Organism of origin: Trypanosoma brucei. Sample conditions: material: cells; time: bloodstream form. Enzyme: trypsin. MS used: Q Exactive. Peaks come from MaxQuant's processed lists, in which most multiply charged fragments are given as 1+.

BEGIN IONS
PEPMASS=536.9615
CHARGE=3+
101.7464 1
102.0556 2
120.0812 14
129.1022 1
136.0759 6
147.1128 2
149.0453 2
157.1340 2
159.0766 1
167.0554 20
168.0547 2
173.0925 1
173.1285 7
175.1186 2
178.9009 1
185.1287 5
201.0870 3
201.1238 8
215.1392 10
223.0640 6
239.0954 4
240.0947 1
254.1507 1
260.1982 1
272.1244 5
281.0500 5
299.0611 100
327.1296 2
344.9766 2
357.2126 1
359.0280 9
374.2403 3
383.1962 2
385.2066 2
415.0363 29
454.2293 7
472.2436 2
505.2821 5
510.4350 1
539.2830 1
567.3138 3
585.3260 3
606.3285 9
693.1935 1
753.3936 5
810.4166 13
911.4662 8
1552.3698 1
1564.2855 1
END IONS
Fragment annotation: 147.1128 is y1, 260.1982 is y2, 374.2403 is y3, 505.2821 is y4, 606.3285 is y5, 753.3936 is y6, 810.4166 is y7, 911.4662 is y8, 201.1238 is b2, 585.3260 is b6, 129.1022 is y1-18, 357.2126 is y3-17, 567.3138 is b6-18, 173.1285 is a2, 272.1244 is AEA internal, 385.2066 is LAEA internal, 102.0556 is immonium E, 120.0812 is immonium F
Assignment: ISLAEALTGFTMNIK (99%)
Chemical formula: C72H121N17O22S
Error: +2.1 ppm
Protein: Chaperone protein DnaJ, putative (30J2.30, Q585V4)
Measured neutral mass: 1607.863 Da